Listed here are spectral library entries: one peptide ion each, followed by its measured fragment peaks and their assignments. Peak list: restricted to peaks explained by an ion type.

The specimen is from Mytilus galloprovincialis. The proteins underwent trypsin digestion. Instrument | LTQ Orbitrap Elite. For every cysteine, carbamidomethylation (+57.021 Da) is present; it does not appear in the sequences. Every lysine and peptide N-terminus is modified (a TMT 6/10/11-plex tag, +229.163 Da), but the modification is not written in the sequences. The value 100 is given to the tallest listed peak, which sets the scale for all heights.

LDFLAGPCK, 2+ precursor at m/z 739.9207
120.080;5(immonium F) 230.168;100(whole tag) 315.110;2(int GPC) 315.257;16(a1+) 343.252;14(b1+)
376.183;3(int DFL) 376.273;15(y1+) 458.278;73(b2+) 536.302;5(y2+) 577.350;17(a3+)
605.345;42(b3+) 633.355;25(y3+) 690.373;40(y4+) 690.431;14(a4+) 718.428;29(b4+)
761.412;24(y5+) 761.469;2(a5+) 789.464;16(b5+) 846.486;11(b6+) 874.494;7(y6+)
1021.564;5(y7+) 1136.589;4(y8+) 1478.825;7(precursor+)
ID confidence: 0.99

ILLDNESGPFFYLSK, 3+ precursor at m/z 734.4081
120.080;75(immonium F) 136.075;61(immonium Y) 230.169;90(whole tag) 315.255;24(a1+) 343.251;50(b1+)
376.272;41(y1+) 456.334;87(b2+) 463.304;88(y2+) 569.417;35(b3+) 576.385;68(y3+)
684.441;53(b4+) 739.445;100(y4+) 798.480;43(b5+) 1071.580;100(b8+)
ID confidence: 0.99

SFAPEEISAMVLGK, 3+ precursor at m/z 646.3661
102.055;13(immonium E) 104.052;4(immonium M) 120.081;15(immonium F) 183.113;7(int IS-H2O) 201.123;4(int IS)
227.103;11(int PE) 230.171;21(whole tag) 317.202;4(b1+) 356.145;10(int PEE) 376.275;9(y1+)
433.297;66(y2+) 464.270;19(b2+) 507.313;10(a3+) 535.308;77(b3+) 546.381;57(y3+)
733.408;8(a5+) 761.404;62(b5+) 776.487;6(y5+) 890.446;100(b6+) 1003.522;6(b7+)
1072.541;9(b8-H2O+) 1161.590;9(b9+)
ID confidence: 0.99

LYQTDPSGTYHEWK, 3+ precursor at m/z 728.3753
136.076;41(immonium Y) 230.170;58(whole tag) 267.108;10(int HE) 315.259;17(a1+) 343.253;29(b1+)
376.275;33(y1+) 506.316;29(b2+) 562.354;61(y2+) 634.375;19(b3+) 691.396;60(y3+)
828.454;18(y4+) 850.448;100(b5+)
ID confidence: 0.99

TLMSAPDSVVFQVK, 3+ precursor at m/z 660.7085
120.080;61(immonium F) 230.168;71(whole tag) 282.106;25(int PDS-H2O) 300.118;15(int PDS) 331.216;10(b1+)
376.272;82(y1+) 444.299;22(b2+) 475.340;53(y2+) 575.336;21(b3+) 603.398;24(y3+)
662.371;61(b4+) 705.411;20(a5+) 715.400;12(b5-H2O+) 733.406;100(b5+) 750.464;16(y4+)
945.483;22(b7+) 1032.519;28(b8+)
ID confidence: 0.99

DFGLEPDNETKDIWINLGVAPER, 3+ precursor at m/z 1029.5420
120.080;11(immonium F) 159.092;12(immonium W) 175.119;33(y1+) 228.134;8(int GVA) 230.170;100(whole tag)
345.196;62(b1+) 384.187;28(y3-NH3+) 401.214;16(y3+) 455.224;9(y4-NH3+) 456.171;7(int EPDN)
464.271;9(a2+) 472.250;17(y4+) 492.264;17(b2+) 549.286;51(b3+) 628.340;11(y6+)
634.376;33(a4+) 662.370;29(b4+) 763.416;12(a5+) 791.410;61(b5+) 855.470;28(y8+)
968.552;16(y9+) 1003.487;14(b7+) 1154.623;38(y10+) 1267.714;62(y11+) 1382.733;23(y12+)
1819.895;34(b12+)
ID confidence: 0.99